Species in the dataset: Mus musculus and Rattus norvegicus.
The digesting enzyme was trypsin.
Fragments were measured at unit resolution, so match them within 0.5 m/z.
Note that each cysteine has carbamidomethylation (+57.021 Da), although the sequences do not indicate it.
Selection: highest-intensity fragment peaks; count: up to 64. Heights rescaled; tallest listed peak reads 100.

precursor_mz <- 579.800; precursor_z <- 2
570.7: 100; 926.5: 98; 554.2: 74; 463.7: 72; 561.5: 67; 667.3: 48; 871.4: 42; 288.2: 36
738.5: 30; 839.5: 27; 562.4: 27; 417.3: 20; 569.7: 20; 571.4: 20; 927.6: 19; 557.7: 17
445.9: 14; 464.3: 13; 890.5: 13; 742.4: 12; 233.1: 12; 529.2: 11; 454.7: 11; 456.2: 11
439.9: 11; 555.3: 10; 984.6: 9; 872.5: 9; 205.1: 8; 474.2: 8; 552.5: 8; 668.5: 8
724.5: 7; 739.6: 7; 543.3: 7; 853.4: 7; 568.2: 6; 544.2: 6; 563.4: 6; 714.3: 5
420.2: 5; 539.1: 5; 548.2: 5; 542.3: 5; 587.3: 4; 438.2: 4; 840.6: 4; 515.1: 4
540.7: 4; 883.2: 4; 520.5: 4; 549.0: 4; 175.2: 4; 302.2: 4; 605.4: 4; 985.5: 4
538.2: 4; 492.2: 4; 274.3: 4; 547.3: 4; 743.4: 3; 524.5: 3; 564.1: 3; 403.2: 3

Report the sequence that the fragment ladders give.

The precursor appears at m/z 579.800 with charge 2+; its neutral mass is 1157.585 Da.

y ions: C-terminus first, starting mass water plus a proton (19.018):
y1 175.2: +156.2 = R
y2 288.2: +113.0 = L/I
y3 417.3: +129.1 = E
y4 554.2: +136.9 = H
y5 667.3: +113.1 = L/I
y6 738.5: +71.2 = A
y7 839.5: +101.0 = T
y8 926.5: +87.0 = S
Gap from the last y ion to MH+: 232.1 = a gap, perhaps M + T

Series: b; read from: N-terminus; start: a proton (1.007):
b2 233.1: +232.1 = a gap, perhaps M + T
b ion 492.2: +259.1 = a gap, perhaps C(+57.02) + V, or K/Q + M
b ion 605.4: +113.2 = L/I
b ion 742.4: +137.0 = H
b ion 871.4: +129.0 = E
b ion 984.6: +113.2 = L/I
From the final b ion to the full peptide (MH+, water subtracted): 156.0 = R

The steps fix <gap 232.1>STALHELR, where a mass stands for residues that they leave open. Read L as L or I.

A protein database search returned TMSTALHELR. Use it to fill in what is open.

- TM: calculated 232.088, observed 232.1
Peptide mass: 1157.586 Da (calculated).

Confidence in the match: 99%
Interpreted peaks: 175.2 = y1 | 288.2 = y2 | 417.3 = y3 | 554.2 = y4 | 667.3 = y5 | 738.5 = y6 | 839.5 = y7 | 420.2 = y7^2+ | 926.5 = y8 | 463.7 = y8^2+ | 529.2 = y9^2+ | 233.1 = b2 | 492.2 = b5 | 605.4 = b6 | 742.4 = b7 | 871.4 = b8 | 984.6 = b9 | 454.7 = y8-H2O^2+ | 302.2 = b3-H2O | 403.2 = b4-H2O | 474.2 = b5-H2O | 587.3 = b6-H2O | 724.5 = b7-H2O | 853.4 = b8-H2O | 205.1 = a2 | 570.7 = prec-H2O^2+ | 555.3 = y4 isotope | 668.5 = y5 isotope | 739.6 = y6 isotope | 743.4 = b7 isotope | 840.6 = y7 isotope | 872.5 = b8 isotope | 927.6 = y8 isotope | 985.5 = b9 isotope